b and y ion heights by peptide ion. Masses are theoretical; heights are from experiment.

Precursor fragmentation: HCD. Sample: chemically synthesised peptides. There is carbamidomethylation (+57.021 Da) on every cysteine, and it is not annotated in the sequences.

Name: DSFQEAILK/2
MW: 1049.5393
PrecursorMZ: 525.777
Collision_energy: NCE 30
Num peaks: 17
147.113 294 y1
203.066 263 b2
260.197 338 y2
350.135 30 b3
351.213 52 y6^2+
373.281 130 y3
424.747 467 y7^2+
444.318 250 y4
468.263 12 y8^2+
478.193 28 b4
573.361 747 y5
607.236 36 b5
678.273 64 b6
701.419 999 y6
791.357 29 b7
848.488 619 y7
935.520 10 y8

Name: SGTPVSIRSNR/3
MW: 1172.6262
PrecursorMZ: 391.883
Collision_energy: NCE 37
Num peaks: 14
145.061 168 b2
175.119 418 y1
246.108 49 b3
266.651 28 y4^2+
289.162 21 y2
323.193 77 y5^2+
366.709 428 y6^2+
376.194 155 y3
416.243 633 y7^2+
464.770 999 y8^2+
532.295 16 y4
543.804 59 y10^2+
645.379 13 y5
732.411 44 y6

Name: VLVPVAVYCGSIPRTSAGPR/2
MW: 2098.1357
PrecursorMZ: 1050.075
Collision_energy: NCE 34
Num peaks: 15
175.119 104 y1
213.160 476 b2
312.228 69 b3
409.281 59 b4
579.386 108 b6
588.310 55 y6
629.820 54 y12^2+
711.351 48 y13^2+
796.404 86 y15^2+
894.465 999 y17^2+
943.999 133 y18^2+
1258.632 48 y12
1520.764 40 y14
1770.957 194 b17
1787.922 57 y17

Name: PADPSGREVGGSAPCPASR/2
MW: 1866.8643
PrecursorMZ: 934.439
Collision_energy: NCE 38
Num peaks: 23
169.097 28 b2
175.119 61 y1
262.151 10 y2
284.124 52 b3
430.241 44 y4
590.271 7 y5
591.281 9 b13^2+
672.328 11 y13^2+
681.331 8 b7
687.324 66 y6
700.839 17 y14^2+
744.355 6 y15^2+
758.361 26 y7
792.881 999 y16^2+
845.393 14 y8
850.394 8 y17^2+
902.415 25 y9
959.436 97 y10
1058.505 67 y11
1110.517 11 b12
1181.555 22 b13
1187.547 54 y12
1438.638 8 b15